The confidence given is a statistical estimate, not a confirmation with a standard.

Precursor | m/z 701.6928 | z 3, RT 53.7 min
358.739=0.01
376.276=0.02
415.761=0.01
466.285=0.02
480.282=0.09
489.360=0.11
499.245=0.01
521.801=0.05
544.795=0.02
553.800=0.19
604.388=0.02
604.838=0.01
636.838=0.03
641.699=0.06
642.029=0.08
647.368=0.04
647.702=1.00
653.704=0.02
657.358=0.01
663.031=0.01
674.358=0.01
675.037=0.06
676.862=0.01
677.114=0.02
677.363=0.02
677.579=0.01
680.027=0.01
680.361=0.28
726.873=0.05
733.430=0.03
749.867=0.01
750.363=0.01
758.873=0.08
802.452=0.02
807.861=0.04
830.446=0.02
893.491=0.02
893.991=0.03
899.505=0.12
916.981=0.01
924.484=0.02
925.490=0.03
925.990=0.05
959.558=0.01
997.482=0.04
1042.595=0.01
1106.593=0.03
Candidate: (tmt)-K(tmt)ENEM(ox)PS(ph)EDLK(tmt)
Conf.: 99%
Modifications: a TMT 6/10/11-plex tag on the N-terminus, a TMT 6/10/11-plex tag on K1, oxidation on M5, phosphorylation on S7 and a TMT 6/10/11-plex tag on K11 | Calculated mass: 2102.0575 Da | Precursor error: -0.5 ppm | Share of listed intensity explained: 41% | Bonds covered: 8 of 10 | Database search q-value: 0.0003 | Protein match: RNA helicase (PF3D7_1459000, Q8IKP1) | Location: 162-172 | Measured neutral mass: 2102.057 Da | Order not shown by the fragments: K1-E2, P6-S7
Fragment matches: 358.739 [b2^2], 376.276 [y1], 415.761 [b3^2], 480.282 [b4^2], 489.360 [y2], 499.245 [y6^2], 544.795 [b5-H2O^2], 553.800 [b5^2], 604.388 [y3], 636.838 [b7-H3PO4^2], 680.361 [precursor-CH4SO^3], 733.430 [y4], 758.873 [b9-H3PO4^2], 802.452 [y5-H3PO4], 807.861 [b9^2], 899.505 [y6-H3PO4], 959.558 [b4], 997.482 [y6], 1042.595 [b5-CH4SO], 1106.593 [b5]

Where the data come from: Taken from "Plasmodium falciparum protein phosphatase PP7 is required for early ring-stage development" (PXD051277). The analysed material came from Plasmodium falciparum 3D7. Protein cleavage by trypsin. Data were collected with CID fragmentation on Orbitrap Eclipse.